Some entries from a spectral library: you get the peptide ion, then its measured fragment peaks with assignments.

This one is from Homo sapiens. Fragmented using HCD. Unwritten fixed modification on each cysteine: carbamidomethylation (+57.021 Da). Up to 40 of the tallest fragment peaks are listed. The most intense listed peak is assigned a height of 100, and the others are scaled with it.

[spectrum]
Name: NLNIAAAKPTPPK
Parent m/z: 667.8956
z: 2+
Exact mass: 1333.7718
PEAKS
200.139 -> 14.5 a2
201.123 -> 5.4
225.043 -> 5.8
226.118 -> 18.1
228.135 -> 19.2 b2
239.095 -> 6.5
244.129 -> 8.1
249.160 -> 8.6
261.156 -> 8.0
265.118 -> 9.5
277.154 -> 3.6
315.165 -> 5.8
341.217 -> 12.6 y3
342.177 -> 10.8 b3
355.070 -> 10.7
359.028 -> 55.6
396.703 -> 6.9
429.088 -> 9.1
455.261 -> 6.0 b4
472.741 -> 8.1
521.269 -> 100.0
554.332 -> 5.8 y11^2+
636.339 -> 5.8
705.339 -> 8.1
734.341 -> 19.4
738.448 -> 6.8 y7
792.398 -> 21.4
809.487 -> 11.9 y8
847.430 -> 5.4
880.524 -> 30.2 y9
944.477 -> 25.1
945.469 -> 11.2
993.603 -> 8.7 y10
1020.492 -> 19.9
1041.533 -> 10.3
1058.479 -> 11.1
1073.543 -> 7.6
1093.481 -> 3.5
1107.648 -> 11.1 y11
1134.556 -> 3.5
Confidence: very strong

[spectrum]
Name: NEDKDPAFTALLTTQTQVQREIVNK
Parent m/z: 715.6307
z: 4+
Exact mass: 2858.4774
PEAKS
120.081 -> 100.0 immonium F
129.103 -> 30.9 y1-H2O
136.076 -> 26.6
147.113 -> 14.2 y1
180.102 -> 24.4
209.675 -> 14.3
226.119 -> 16.3
244.092 -> 18.2 b2
244.130 -> 16.1 y2-NH3
261.128 -> 19.0
261.156 -> 43.7 y2
360.196 -> 12.8
360.225 -> 19.8 y3
500.723 -> 44.6 b9-H2O^2+
509.728 -> 24.3 b9^2+
536.241 -> 48.1 b10-H2O^2+
545.243 -> 17.8 b10^2+
559.324 -> 12.6
602.242 -> 22.7 b5
607.848 -> 13.7 y10^2+
671.876 -> 18.7 y11^2+
674.349 -> 21.2
722.401 -> 33.2 y12^2+
770.331 -> 41.6 b7
772.924 -> 95.5 y13^2+
821.410 -> 26.8
822.417 -> 34.1
829.466 -> 77.6 y14^2+
886.009 -> 53.0 y15^2+
917.400 -> 24.0 b8
921.526 -> 20.0 y16^2+
968.483 -> 18.9
969.486 -> 20.9
972.053 -> 15.3 y17^2+
1000.543 -> 24.4
1012.533 -> 15.3
1071.587 -> 28.4
1089.486 -> 29.2 b10
1170.651 -> 36.3
1214.690 -> 18.0 y10
Confidence: very strong

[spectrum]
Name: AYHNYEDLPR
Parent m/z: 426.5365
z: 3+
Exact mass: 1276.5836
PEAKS
110.072 -> 34.2 immonium H
130.051 -> 6.2
136.076 -> 67.3 immonium Y
140.082 -> 7.8
158.093 -> 9.2 y1-NH3
171.150 -> 23.9
175.120 -> 62.5 y1
199.145 -> 30.5
201.124 -> 18.2 int. DL-CO
207.114 -> 9.4 a2
229.119 -> 7.4 int. DL
252.111 -> 25.2 int. HN
254.162 -> 8.2 y2-H2O
255.146 -> 31.3 y2-NH3
272.173 -> 100.0 y2
284.104 -> 7.1
301.131 -> 28.0 int. YH
302.631 -> 20.7
311.144 -> 22.0
314.172 -> 61.2
353.153 -> 7.5
354.157 -> 14.9 b3-H2O
372.169 -> 23.1 b3
385.258 -> 90.4 y3
388.676 -> 10.0
397.161 -> 6.5
415.174 -> 16.4 int. YHN
441.193 -> 6.8
469.185 -> 10.1 b4-NH3
486.213 -> 25.0 b4
490.210 -> 6.2
500.285 -> 79.5 y4
604.255 -> 5.7
611.317 -> 18.7 y5-H2O
621.280 -> 8.2 a5
629.327 -> 10.8 y5
649.276 -> 16.5 b5
888.421 -> 5.6 y7-H2O
893.340 -> 8.9 b7
906.432 -> 8.0 y7
Confidence: very strong